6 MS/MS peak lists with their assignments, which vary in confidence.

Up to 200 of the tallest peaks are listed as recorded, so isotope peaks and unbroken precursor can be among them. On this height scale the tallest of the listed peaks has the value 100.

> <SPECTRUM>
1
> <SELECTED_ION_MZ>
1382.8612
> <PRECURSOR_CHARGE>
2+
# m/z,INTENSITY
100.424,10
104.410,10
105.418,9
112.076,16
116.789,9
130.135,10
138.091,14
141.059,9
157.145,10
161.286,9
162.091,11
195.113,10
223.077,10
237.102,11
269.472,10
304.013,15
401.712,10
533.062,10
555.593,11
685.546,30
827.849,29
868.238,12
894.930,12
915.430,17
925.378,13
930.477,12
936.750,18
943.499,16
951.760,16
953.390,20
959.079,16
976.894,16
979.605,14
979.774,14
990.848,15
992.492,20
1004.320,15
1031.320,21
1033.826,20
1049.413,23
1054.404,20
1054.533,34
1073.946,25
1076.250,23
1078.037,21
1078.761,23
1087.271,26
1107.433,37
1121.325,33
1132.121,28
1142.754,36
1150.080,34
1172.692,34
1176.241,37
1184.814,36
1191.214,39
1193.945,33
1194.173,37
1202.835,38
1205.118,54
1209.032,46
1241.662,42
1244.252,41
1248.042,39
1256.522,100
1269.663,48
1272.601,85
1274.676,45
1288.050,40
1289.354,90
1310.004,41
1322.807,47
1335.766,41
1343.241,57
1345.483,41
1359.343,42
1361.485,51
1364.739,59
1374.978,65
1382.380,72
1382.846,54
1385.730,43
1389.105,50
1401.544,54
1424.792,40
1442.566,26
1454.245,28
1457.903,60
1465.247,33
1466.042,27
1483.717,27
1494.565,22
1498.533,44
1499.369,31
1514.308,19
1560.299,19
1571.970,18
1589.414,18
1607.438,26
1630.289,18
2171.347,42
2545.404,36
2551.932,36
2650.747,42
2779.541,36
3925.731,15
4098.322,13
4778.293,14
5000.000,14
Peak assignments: no assignments
Call: no reliable match
Neutral mass: 2763.708 Da

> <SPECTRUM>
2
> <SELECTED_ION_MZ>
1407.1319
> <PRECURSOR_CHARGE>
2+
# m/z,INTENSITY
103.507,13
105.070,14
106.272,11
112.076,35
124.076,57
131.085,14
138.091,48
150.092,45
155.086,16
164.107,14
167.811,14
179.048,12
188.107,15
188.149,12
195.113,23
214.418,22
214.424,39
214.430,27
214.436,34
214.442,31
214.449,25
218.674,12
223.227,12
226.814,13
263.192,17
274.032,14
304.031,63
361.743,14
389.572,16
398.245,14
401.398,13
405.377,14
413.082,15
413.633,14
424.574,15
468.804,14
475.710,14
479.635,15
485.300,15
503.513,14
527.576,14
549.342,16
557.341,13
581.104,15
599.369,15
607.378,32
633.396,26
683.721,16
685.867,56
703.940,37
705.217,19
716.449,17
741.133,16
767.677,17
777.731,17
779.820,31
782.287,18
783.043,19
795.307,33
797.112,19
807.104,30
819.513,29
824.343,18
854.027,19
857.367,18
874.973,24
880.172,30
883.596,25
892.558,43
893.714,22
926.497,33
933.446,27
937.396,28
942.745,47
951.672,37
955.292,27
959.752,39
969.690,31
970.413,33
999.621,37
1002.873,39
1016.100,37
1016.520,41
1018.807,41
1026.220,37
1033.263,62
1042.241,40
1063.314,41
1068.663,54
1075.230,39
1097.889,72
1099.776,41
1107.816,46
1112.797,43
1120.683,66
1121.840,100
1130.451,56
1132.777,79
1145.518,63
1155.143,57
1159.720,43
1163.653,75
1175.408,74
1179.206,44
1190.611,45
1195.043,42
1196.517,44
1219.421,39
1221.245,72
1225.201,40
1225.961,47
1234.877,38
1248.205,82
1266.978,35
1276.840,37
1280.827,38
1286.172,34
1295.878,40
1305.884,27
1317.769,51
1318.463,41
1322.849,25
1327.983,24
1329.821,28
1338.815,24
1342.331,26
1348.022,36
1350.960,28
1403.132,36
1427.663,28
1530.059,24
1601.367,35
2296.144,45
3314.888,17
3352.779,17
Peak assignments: no assignments
Call: not identified
Neutral mass: 2812.249 Da

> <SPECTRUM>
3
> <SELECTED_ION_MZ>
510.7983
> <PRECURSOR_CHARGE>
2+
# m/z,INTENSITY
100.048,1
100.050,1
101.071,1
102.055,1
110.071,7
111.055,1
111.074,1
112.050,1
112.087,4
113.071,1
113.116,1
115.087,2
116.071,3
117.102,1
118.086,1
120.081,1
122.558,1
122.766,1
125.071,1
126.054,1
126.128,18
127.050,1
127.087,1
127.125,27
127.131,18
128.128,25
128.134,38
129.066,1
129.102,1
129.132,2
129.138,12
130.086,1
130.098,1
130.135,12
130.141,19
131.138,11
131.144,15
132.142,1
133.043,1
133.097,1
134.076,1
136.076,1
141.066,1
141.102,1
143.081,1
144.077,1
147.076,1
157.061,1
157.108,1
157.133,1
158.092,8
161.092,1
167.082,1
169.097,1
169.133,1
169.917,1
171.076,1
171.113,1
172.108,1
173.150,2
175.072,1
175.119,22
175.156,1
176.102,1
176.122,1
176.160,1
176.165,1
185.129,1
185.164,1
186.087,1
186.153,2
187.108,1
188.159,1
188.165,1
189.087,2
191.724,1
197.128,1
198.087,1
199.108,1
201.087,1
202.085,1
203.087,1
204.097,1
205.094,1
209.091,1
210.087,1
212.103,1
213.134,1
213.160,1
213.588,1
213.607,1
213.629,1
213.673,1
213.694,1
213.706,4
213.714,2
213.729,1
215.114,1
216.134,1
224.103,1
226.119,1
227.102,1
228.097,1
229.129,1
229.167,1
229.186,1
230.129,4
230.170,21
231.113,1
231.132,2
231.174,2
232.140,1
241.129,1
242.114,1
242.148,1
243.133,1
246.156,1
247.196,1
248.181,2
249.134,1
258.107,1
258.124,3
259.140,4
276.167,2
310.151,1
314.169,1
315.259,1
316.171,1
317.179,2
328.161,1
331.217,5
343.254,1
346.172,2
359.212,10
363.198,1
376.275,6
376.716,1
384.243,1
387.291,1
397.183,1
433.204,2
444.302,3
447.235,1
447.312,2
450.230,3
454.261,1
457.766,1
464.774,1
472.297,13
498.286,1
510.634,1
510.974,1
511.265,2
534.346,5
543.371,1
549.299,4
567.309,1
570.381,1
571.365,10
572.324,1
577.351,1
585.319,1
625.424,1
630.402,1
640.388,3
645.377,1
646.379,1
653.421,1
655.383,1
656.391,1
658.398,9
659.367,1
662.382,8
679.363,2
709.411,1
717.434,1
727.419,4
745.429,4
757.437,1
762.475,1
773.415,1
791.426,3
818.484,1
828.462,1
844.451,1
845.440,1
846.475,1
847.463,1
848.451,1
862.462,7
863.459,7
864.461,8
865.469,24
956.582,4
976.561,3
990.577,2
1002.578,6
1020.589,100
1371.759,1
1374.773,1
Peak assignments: 175.119 [y1], 276.167 [y2], 363.198 [y3], 450.230 [y4], 549.299 [y5], 662.382 [y6], 359.212 [b1], 472.297 [b2], 571.365 [b3], 658.398 [b4], 745.429 [b5], 846.475 [b6], 157.108 [y1-H2O], 158.092 [y1-NH3], 259.140 [y2-NH3], 346.172 [y3-NH3], 433.204 [y4-NH3], 640.388 [b4-H2O], 727.419 [b5-H2O], 828.462 [b6-H2O], 331.217 [a1], 444.302 [a2], 543.371 [a3], 630.402 [a4], 717.434 [a5], 818.484 [a6], 1020.589 [prec], 102.055 [imm(E)], 112.087 [imm(R-NH3)], 230.170 [cleaved tag], 126.128 [reporter ion], 127.125 [reporter ion], 127.131 [reporter ion], 128.128 [reporter ion], 128.134 [reporter ion], 129.132 [reporter ion], 129.138 [reporter ion], 130.135 [reporter ion], 130.141 [reporter ion], 131.138 [reporter ion], 131.144 [reporter ion], 132.142 [reporter ion+i], 176.122 [y1+i], 231.174 [cleaved tag+i]
Call: (+229.16)-EIVSSTR
Match probability: 0.90
Alternatives: none in contention
Chemical formula: C40[13C]4H78N11[15N]O15; Neutral mass: 1019.582 Da

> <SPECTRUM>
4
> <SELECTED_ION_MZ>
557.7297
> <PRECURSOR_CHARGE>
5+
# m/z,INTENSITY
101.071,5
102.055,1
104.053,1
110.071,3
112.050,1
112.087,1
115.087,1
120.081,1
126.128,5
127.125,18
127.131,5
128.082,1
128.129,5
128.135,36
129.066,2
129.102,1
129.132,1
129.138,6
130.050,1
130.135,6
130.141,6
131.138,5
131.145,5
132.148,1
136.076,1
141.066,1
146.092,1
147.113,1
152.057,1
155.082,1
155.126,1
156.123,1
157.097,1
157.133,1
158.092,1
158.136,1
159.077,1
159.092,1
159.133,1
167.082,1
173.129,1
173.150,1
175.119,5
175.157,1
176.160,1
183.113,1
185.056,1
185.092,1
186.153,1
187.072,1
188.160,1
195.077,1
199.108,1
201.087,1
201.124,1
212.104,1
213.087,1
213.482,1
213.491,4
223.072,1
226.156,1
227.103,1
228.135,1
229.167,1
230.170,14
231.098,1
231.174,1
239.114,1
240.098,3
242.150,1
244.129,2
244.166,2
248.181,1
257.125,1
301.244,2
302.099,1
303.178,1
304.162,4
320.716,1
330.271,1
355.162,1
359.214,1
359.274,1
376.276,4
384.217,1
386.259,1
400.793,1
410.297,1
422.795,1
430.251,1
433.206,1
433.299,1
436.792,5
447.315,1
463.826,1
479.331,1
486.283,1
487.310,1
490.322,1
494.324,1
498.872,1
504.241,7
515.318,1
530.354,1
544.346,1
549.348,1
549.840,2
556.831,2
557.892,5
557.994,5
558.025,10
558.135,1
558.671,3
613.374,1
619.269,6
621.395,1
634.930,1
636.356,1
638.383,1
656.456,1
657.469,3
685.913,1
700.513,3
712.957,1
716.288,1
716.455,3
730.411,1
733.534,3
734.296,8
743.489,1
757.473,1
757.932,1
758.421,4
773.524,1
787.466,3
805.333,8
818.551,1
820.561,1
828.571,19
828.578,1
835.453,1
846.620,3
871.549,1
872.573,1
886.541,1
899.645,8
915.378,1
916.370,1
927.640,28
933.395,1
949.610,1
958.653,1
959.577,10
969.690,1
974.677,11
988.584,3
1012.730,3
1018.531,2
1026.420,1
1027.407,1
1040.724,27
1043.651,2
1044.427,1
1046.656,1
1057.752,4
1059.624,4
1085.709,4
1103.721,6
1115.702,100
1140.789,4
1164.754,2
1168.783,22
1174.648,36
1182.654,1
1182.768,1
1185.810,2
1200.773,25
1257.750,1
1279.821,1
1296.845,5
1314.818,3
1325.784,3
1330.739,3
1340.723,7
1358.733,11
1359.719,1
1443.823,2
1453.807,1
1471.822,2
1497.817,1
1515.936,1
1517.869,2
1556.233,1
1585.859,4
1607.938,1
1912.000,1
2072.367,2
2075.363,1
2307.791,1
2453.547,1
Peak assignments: 376.276 [y1], 447.315 [y2], 959.577 [y7], 1359.719 [y11], 700.513 [b2], 1168.783 [b6], 1296.845 [b7], 1279.821 [b7-NH3], 1607.938 [b10-H2O], 101.071 [imm(Q)], 102.055 [imm(E)], 112.087 [imm(R-NH3)], 230.170 [cleaved tag], 126.128 [reporter ion], 127.125 [reporter ion], 127.131 [reporter ion], 128.129 [reporter ion], 128.135 [reporter ion], 129.132 [reporter ion], 129.138 [reporter ion], 130.135 [reporter ion], 130.141 [reporter ion], 131.138 [reporter ion], 131.145 [reporter ion], 132.148 [reporter ion+i], 231.174 [cleaved tag+i]
Call: (+229.16)-K(+229.16)LAQRLQEAEEAVEAVNAK(+229.16)
Match probability: 0.25
Alternatives: none in contention
Neutral mass: 2783.612 Da

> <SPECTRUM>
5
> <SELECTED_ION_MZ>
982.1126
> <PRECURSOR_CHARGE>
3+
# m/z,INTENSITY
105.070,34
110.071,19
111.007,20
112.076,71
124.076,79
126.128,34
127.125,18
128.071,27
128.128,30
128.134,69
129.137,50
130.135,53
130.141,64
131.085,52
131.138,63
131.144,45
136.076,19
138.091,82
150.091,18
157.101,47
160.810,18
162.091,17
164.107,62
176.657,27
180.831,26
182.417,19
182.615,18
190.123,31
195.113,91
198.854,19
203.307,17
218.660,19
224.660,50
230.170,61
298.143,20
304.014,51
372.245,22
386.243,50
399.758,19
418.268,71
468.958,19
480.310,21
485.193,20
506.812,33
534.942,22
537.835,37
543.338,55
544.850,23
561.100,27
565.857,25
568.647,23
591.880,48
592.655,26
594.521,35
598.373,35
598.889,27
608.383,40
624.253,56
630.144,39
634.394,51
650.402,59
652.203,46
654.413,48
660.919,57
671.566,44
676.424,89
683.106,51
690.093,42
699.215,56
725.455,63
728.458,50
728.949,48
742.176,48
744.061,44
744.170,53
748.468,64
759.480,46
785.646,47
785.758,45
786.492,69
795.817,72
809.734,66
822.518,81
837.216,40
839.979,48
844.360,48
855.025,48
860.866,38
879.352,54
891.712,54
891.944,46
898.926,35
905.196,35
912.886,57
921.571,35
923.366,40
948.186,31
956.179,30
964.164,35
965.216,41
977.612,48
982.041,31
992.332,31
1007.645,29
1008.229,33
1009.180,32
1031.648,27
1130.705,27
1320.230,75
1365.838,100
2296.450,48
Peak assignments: 748.468 [y4], 136.076 [imm(Y)], 230.170 [cleaved tag], 126.128 [reporter ion], 127.125 [reporter ion], 128.128 [reporter ion], 128.134 [reporter ion], 129.137 [reporter ion], 130.135 [reporter ion], 130.141 [reporter ion], 131.138 [reporter ion], 131.144 [reporter ion]
Call: (+229.16)-TIDQFEYDGC(+57.02)DNC(+57.02)DAYLQMK(+229.16)
Match probability: 0.60
Alternatives: none in contention
Neutral mass: 2943.316 Da

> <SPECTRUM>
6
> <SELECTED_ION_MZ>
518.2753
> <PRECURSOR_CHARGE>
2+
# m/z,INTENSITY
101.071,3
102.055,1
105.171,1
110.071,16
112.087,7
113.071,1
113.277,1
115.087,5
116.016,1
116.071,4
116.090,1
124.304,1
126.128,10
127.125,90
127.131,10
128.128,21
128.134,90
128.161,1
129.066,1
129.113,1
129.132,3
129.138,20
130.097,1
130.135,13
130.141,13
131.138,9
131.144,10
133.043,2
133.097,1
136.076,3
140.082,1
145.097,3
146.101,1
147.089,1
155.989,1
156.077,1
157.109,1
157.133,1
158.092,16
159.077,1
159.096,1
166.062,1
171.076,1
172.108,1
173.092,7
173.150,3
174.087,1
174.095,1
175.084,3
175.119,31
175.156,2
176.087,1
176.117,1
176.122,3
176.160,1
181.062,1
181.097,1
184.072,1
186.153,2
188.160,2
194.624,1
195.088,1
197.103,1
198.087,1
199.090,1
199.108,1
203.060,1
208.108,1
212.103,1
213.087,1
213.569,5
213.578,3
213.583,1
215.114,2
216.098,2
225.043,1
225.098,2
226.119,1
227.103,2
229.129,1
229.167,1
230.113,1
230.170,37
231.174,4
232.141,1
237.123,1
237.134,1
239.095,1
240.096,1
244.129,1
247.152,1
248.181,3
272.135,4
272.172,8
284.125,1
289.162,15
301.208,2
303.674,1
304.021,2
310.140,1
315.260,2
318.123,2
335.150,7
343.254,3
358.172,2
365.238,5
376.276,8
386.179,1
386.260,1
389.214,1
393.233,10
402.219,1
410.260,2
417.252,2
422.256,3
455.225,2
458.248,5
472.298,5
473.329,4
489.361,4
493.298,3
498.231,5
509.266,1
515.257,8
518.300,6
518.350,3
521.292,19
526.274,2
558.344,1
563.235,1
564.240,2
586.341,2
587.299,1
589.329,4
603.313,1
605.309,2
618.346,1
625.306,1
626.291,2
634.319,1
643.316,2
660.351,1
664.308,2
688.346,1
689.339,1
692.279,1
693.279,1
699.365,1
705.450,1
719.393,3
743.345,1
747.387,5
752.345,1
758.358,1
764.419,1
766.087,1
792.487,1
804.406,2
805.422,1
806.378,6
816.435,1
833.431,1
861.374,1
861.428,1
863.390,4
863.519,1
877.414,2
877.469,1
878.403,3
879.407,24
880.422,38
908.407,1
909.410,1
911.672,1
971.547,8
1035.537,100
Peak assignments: 175.119 [y1], 232.141 [y2], 289.162 [y3], 515.257 [y5], 643.316 [y6], 393.233 [b1], 521.292 [b2], 618.346 [b3], 747.387 [b4], 804.406 [b5], 861.428 [b6], 157.109 [y1-H2O], 158.092 [y1-NH3], 215.114 [y2-NH3], 272.135 [y3-NH3], 498.231 [y5-NH3], 625.306 [y6-H2O], 626.291 [y6-NH3], 365.238 [a1], 493.298 [a2], 719.393 [a4], 833.431 [a6], 509.266 [prec-H2O^2], 1035.537 [prec], 284.125 [int(PEG)], 101.071 [imm(Q)], 102.055 [imm(E)], 112.087 [imm(R-NH3)], 129.113 [imm(R)], 136.076 [imm(Y)], 230.170 [cleaved tag], 126.128 [reporter ion], 127.125 [reporter ion], 127.131 [reporter ion], 128.128 [reporter ion], 128.134 [reporter ion], 129.132 [reporter ion], 129.138 [reporter ion], 130.135 [reporter ion], 130.141 [reporter ion], 131.138 [reporter ion], 131.144 [reporter ion], 159.096 [y1-NH3+i], 231.174 [cleaved tag+i]
Call: (+229.16)-YQPEGGR
Match probability: 0.80
Alternatives: none in contention
Neutral mass: 1034.536 Da

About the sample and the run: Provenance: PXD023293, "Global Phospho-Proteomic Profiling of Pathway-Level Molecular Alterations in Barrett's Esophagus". Sample: Homo sapiens. The enzyme used for digestion was trypsin. The measurements were made on Q Exactive HF-X. Multiply charged fragments may be listed at their singly charged m/z, since the data were charge-deconvoluted.